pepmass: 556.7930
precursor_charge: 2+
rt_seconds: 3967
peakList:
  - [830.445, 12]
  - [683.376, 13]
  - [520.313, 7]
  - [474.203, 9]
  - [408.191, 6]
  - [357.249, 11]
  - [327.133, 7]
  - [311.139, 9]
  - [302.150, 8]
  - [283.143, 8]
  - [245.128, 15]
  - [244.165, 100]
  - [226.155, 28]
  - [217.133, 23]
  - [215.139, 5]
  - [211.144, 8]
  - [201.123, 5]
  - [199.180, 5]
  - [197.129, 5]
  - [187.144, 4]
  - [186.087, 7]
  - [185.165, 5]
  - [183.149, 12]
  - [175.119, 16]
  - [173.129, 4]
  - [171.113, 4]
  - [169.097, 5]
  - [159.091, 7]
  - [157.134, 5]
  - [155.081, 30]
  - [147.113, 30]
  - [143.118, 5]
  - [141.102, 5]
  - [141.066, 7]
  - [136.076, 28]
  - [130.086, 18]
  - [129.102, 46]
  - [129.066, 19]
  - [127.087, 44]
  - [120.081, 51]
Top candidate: GAGPFYYLPK
Estimated confidence: very high, 99%
Modified residues: none
Chemical formula: C56H77N11O13
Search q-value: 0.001
Precursor neutral mass: 1111.571 Da
Residues whose order the peaks leave open: G1-A2
Peak assignments: 147.113 -> y1 | 244.165 -> y2 | 357.249 -> y3 | 520.313 -> y4 | 683.376 -> y5 | 830.445 -> y6 | 129.066 -> b2 | 186.087 -> b3 | 283.143 -> b4 | 129.102 -> y1-18 | 130.086 -> y1-17 | 226.155 -> y2-18 | 127.087 -> internal GP-28 | 155.081 -> internal GP | 183.149 -> internal LP-28 | 211.144 -> internal LP | 217.133 -> internal PF-28 | 245.128 -> internal PF | 302.150 -> internal GPF | 311.139 -> internal FY | 327.133 -> internal YY | 408.191 -> internal PFY | 474.203 -> internal FYY | 120.081 -> imm. F | 136.076 -> imm. Y

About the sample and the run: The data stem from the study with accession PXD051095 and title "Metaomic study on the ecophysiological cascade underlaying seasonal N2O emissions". Sample conditions: organism: wastewater treatment plant microbial community; extract: total protein, tryptic peptides. Cleaved with trypsin. Spectra from Q Exactive Plus, fragmentation method HCD.